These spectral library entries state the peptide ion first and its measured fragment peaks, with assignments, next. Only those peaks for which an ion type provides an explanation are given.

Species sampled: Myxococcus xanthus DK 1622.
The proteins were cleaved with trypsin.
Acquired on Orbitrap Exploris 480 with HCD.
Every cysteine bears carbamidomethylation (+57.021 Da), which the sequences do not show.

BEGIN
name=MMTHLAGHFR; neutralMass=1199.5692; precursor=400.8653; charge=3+
M/Z | Height | annotation
----- | ----- | -----
313.504 | 9 | y8+++
322.187 | 18 | y2
370.155 | 20 | int(MTH)
419.228 | 77 | y7++
459.249 | 11 | y3
469.753 | 61 | y8++
526.267 | 15 | y9-H2O++
535.272 | 49 | y9++
587.305 | 100 | y5
700.389 | 97 | y6
837.449 | 12 | y7
END
P(correct): 0.99

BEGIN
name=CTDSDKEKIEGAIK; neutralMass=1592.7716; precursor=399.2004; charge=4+
M/Z | Height | annotation
----- | ----- | -----
260.199 | 31 | y2
313.223 | 80 | y3-H2O
388.257 | 70 | y4
394.946 | 63 | precursor-NH3++++
395.200 | 33 | precursor-NH3++++ M+1
406.562 | 53 | y11+++
406.897 | 56 | y11+++ M+1
444.905 | 100 | y12+++
478.585 | 64 | y13+++
499.299 | 28 | y9-H2O++
517.297 | 67 | y5
609.341 | 69 | y11++
630.389 | 33 | y6
666.853 | 47 | y12++
END
P(correct): 0.99